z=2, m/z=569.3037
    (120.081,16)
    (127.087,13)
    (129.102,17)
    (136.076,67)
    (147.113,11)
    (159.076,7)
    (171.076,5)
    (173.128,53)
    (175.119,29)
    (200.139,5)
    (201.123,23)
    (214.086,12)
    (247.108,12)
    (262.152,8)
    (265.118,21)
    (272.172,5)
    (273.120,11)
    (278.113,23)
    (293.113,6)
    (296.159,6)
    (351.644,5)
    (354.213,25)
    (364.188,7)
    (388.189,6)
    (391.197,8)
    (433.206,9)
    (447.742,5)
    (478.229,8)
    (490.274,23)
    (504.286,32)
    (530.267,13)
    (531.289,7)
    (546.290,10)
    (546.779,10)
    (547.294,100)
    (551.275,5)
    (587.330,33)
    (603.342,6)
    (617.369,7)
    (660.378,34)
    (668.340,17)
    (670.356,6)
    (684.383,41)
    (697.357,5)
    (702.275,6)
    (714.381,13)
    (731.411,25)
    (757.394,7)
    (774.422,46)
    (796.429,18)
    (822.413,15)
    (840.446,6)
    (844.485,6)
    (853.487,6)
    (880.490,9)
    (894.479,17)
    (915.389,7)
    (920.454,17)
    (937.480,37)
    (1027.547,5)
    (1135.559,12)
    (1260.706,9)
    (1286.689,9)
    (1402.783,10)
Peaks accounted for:
y1: 175.119
y4: 490.274
y5: 547.294
y6: 660.378
y7: 774.422
y8: 937.480
b2: 201.123
b3: 364.188
b4: 478.229
y5-NH3: 530.267
y7-NH3: 757.394
y8-NH3: 920.454
a2: 173.128
internal YN: 278.113
internal LYN: 391.197
Y immonium: 136.076
Match: SLYNLGGSK(carb)R (prob. 90%)
Monoisotopic mass: 1136.5938 Da
Error: -0.9 ppm
Backbone bonds with an ion: 6 of 9
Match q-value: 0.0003
Protein's organism: Homo sapiens
Stretches of unproven order: S1-L2, G7-K9

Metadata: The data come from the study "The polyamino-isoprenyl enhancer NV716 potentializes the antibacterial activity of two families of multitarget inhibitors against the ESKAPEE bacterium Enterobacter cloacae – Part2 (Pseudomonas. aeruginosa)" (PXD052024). Organism(s): Pseudomonas aeruginosa BWHPSA046. Lysate (1 mg/mL) incubated with CyC32yne 200 µM or DMSO overnight; click reaction with desthiobiotin-PEG3-azide; acetone precipitation; streptavidin enrichment; in-gel trypsin digestion; nanoLC-MS/MS on Q Exactive Plus (HCD). Experimental condition: strain: PAO1; material: total cell lysate; extract: streptavidin enrichment of desthiobiotin-clicked proteins. The digestion used trypsin. MS instrument: Q Exactive Plus. Peaks come from MaxQuant's processed lists, in which most multiply charged fragments are given as 1+.